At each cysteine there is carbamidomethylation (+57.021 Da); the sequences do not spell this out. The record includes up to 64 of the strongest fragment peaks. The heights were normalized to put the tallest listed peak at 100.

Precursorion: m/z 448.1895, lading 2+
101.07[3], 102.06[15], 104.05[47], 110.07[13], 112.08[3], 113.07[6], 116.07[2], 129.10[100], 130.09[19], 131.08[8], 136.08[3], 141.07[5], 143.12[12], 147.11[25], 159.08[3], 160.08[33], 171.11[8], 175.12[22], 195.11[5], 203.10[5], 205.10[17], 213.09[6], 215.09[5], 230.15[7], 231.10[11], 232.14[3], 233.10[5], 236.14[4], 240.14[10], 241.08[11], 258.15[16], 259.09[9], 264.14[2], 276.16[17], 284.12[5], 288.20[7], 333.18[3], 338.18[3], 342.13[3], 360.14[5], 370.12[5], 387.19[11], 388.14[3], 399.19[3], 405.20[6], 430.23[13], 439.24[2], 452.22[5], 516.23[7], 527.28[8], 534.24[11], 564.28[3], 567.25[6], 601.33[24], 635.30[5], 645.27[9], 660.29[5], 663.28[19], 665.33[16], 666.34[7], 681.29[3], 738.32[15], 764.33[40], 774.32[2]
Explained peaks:
y1 147.11
y2 276.16
y3 405.20
y4 534.24
y5 663.28
y6 764.33
b2 233.10
y1-H2O 129.10
y1-NH3 130.09
y2-H2O 258.15
y3-H2O 387.19
y4-H2O 516.23
y5-H2O 645.27
b2-H2O 215.09
a2 205.10
int. TEE-H2O 342.13
int. TEE 360.14
int. EEE-H2O 370.12
int. EEE 388.14
imm(E) 102.06
imm(M) 104.05
Candidates, best first: {"MTEEEEK": 0.99}
Modified residues: none
Elemental formula: C35H58N8O17S
Calculated monoisotopic mass: 894.3641 Da
Share of listed intensity explained: 54%
Bond coverage: 6 of 6
Neutral mass: 894.364 Da
Order not shown by the fragments: none

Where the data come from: The sample material stems from Homo sapiens. Conditions of this sample: run type: fraction series; material: kidney cortex biopsy, pooled; fraction: gel slice 10. Protein digestion was performed with trypsin. Recorded on Q Exactive HF.